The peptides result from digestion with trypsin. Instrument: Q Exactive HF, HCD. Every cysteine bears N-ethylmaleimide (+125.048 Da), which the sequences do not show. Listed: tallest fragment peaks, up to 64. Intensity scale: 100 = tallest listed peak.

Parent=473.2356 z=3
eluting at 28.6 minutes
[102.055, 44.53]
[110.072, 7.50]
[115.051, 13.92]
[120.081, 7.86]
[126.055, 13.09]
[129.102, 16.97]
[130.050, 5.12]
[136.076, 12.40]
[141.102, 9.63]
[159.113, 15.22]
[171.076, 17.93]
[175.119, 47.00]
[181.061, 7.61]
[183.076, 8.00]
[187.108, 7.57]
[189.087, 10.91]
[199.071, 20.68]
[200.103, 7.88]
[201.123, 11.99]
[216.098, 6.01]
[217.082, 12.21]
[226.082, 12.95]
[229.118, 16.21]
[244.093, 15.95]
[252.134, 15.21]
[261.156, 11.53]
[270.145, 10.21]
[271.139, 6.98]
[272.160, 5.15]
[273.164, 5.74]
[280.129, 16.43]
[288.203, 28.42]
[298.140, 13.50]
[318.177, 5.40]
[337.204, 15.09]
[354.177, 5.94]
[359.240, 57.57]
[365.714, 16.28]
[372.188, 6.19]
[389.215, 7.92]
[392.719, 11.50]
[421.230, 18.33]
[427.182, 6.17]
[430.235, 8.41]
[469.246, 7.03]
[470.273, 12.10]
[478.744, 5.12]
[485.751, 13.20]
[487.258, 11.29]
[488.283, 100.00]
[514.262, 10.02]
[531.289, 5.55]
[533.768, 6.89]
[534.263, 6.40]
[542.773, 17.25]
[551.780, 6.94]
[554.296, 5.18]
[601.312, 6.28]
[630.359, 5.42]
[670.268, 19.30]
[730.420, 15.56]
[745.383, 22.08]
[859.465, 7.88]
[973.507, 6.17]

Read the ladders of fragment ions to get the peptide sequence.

A neutral mass of 1416.685 Da follows from the precursor at m/z 473.2356 with charge 3+.

The y ladder begins at 19.018 (water plus a proton) and is read from the C-terminus:
y1 175.119: +156.101 = R
y2 288.203: +113.084 = L/I
y3 359.240: +71.037 = A
y4 488.283: +129.043 = E
y 730.420: +242.137 = tentatively E + L/I, or K + N, order unknown
y 859.465: +129.045 = E
y 973.507: +114.042 = N
Subtracting the last y ion from MH+: 444.19 = unidentified residues

So far the sequence reads [444.19 Da]NE[242.137 Da]EALR, with masses in place of the unread parts. Read L as L or I.

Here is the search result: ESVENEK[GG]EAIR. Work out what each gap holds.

ESVE accounts for the 444.19 gap (calc. 444.186).
K[GG] accounts for the 242.137 gap (calc. 242.138).
Total: 1416.684 Da calculated, 1416.685 Da from the precursor.

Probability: 0.99
Identified fragments: 175.119 (y1), 288.203 (y2), 359.240 (y3), 488.283 (y4), 730.420 (y5), 365.714 (y5 2+), 859.465 (y6), 430.235 (y6 2+), 973.507 (y7), 487.258 (y7 2+), 551.780 (y8 2+), 601.312 (y9 2+), 217.082 (b2), 470.273 (y4-H2O), 421.230 (y6-H2O 2+), 478.744 (y7-NH3 2+), 542.773 (y8-H2O 2+), 199.071 (b2-H2O), 298.140 (b3-H2O), 427.182 (b4-H2O), 670.268 (b6-H2O), 102.055 (a1), 189.087 (a2), 159.113 (SV-CO internal), 187.108 (SV internal), 201.123 (VE-CO internal), 216.098 (EN-CO internal), 226.082 (EN-H2O internal), 229.118 (VE internal), 244.093 (EN internal), 354.177 (EK[GG]-H2O internal), 372.188 (EK[GG] internal)